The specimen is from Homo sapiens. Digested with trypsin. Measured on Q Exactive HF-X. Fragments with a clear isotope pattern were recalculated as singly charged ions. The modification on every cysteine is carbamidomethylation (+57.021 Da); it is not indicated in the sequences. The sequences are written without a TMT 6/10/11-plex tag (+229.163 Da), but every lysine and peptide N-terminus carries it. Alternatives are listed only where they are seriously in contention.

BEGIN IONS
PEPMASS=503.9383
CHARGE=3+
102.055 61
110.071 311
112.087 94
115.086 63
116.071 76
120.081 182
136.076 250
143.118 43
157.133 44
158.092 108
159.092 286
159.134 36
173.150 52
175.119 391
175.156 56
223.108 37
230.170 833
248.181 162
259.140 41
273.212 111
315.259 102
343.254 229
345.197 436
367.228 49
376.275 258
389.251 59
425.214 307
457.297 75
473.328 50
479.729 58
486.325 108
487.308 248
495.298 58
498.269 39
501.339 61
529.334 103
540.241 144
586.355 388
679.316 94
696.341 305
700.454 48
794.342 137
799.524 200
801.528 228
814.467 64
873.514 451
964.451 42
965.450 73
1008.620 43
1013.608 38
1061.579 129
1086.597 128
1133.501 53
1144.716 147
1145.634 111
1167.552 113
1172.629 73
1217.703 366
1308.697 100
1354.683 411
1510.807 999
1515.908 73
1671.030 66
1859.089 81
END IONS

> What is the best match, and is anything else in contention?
{"LWGIDRDSYR": "secure, 99%"}

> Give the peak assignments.
230.170 [cleaved tag], 175.119 [y1+], 586.355 [b3+], 425.214 [y3+], 696.341 [y5+], 159.092 [W immonium], 136.076 [Y immonium], 343.254 [b1+], 540.241 [y4+], 794.342 [y6-NH3+], 1167.552 [y9+], 158.092 [y1-NH3+], 529.334 [b2+], 315.259 [a1+], 112.087 [R-NH3 immonium], 679.316 [y5-NH3+], 1172.629 [b8+], 814.467 [b5+], 501.339 [a2+], 964.451 [y8-NH3+]

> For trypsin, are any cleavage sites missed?
The number of missed sites is 1: after R6.